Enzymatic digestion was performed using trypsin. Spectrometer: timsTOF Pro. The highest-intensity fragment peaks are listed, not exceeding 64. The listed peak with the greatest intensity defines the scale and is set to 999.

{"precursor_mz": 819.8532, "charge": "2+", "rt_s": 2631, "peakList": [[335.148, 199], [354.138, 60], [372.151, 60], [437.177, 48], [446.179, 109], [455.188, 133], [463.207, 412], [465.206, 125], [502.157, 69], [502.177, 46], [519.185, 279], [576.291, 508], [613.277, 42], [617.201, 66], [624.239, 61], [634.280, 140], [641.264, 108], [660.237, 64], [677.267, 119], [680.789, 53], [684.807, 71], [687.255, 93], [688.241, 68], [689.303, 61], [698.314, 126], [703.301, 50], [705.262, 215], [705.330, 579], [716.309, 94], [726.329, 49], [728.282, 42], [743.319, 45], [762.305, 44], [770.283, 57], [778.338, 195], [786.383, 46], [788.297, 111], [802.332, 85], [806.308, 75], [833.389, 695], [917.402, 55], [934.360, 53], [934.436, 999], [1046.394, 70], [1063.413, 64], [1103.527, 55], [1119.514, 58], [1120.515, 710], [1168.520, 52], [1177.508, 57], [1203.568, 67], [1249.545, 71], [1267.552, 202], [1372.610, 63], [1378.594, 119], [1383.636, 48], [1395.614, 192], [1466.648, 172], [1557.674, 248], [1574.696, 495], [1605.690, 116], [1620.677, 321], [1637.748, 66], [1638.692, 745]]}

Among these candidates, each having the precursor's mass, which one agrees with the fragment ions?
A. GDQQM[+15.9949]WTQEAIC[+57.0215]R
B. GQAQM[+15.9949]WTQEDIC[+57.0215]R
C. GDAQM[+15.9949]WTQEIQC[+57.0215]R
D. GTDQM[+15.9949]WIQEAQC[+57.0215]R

Selected: C, GDAQM[+15.9949]WTQEIQC[+57.0215]R.

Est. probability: 0.99
Fragment annotation:
335.148,y2
354.138,b4-18
372.151,b4
446.179,y3-17
455.188,b5-64
463.207,y3
502.157,b5-17
519.185,b5
576.291,y4
634.280,y9^2
641.264,b6-64
677.267,a6
687.255,b6-18
688.241,b6-17
689.303,y10-18^2
698.314,y10^2
705.262,b6
705.330,y5
788.297,b7-18
806.308,b7
833.389,y6
917.402,y7-17
934.360,b8
934.436,y7
1046.394,b9-17
1063.413,b9
1120.515,y8
1249.545,y9-18
1267.552,y9
1378.594,y10-17
1395.614,y10
1466.648,y11
1638.692,prec